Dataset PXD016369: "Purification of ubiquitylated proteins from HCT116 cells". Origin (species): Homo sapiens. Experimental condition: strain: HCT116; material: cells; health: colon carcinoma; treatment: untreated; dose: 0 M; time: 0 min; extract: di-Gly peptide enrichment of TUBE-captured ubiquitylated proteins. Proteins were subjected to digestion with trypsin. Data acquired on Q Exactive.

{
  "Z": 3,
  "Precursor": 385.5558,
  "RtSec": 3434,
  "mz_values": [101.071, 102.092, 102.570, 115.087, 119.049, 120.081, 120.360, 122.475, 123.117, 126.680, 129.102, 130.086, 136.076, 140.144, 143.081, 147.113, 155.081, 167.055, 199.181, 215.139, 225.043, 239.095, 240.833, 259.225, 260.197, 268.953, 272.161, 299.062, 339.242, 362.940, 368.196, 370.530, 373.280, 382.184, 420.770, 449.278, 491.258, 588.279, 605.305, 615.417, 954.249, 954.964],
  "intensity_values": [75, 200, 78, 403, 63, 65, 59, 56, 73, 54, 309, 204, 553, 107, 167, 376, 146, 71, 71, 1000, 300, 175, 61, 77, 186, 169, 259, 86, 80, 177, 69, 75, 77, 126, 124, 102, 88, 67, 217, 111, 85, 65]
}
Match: AADGPQK[GG]LLK
Confidence: very high, 99%
Also possible: none
Modified residues: a diglycine remnant of ubiquitin on K7; Theoretical neutral mass: 1153.6455 Da; Precursor error: +0.0 ppm; Explained intensity: 31%; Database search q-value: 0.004; Protein match: Ribosomal RNA small subunit methyltransferase NEP1 (EMG1, Q92979); Order not shown by the fragments: P5-Q6
Ion assignments: 115.087: a2 | 147.113: y1 | 129.102: y1-H2O | 130.086: y1-NH3 | 260.197: y2 | 143.081: b2 | 420.770: y6 2+ | 615.417: y4 | 449.278: y7 2+ | 373.280: y3 | 101.071: imm. Q